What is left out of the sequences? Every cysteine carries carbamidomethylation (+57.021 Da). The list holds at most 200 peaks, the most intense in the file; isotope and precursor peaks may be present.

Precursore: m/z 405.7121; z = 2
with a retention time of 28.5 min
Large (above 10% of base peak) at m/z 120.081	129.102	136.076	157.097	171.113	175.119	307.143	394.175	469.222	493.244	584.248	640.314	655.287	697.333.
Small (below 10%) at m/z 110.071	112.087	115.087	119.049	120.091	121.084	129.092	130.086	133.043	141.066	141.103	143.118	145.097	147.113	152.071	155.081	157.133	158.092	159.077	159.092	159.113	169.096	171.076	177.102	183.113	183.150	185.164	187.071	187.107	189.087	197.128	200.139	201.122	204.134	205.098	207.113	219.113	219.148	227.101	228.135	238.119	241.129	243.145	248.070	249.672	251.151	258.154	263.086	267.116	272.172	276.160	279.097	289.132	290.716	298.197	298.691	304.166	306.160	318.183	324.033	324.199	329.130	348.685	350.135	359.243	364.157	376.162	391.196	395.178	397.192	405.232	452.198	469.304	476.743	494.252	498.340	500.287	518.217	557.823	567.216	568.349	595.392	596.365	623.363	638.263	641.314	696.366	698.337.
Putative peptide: LGFVSCK
Posterior probability: 0.99
Modified residues: only the fixed ones
Elemental formula: C36H59N9O10S
Calculated monoisotopic mass: 809.4106 Da
Precursor neutral mass: 809.410 Da
Ion assignments: y1-18 = 129.102, y6 = 697.333, imm. F = 120.081, y3 = 394.175, y4 = 493.244, y5 = 640.314, y2 = 307.143, b2 = 171.113, y1 = 147.113, y6 iso1 = 698.337, a2 = 143.118, y2-18 = 289.132, y1-17 = 130.086, y3 iso1 = 395.178, internal GFV = 304.166, b3 = 318.183, y5 iso1 = 641.314, y4 iso1 = 494.252, imm. C(cam) = 133.043, imm. F iso1 = 121.084, y3-18 = 376.162, internal GFVS = 391.196, y4-18(2+) = 238.119

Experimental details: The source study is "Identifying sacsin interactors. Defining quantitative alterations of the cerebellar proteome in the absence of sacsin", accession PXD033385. Organisms in this study: Homo sapiens and Mus musculus. Experimental condition: strain: C57BL/6; material: cerebellum; genotype: Sacs knockout; extract: whole tissue lysate (8 M urea); method: Orbitrap Exploris 480. Enzyme: trypsin. Fragmentation by HCD.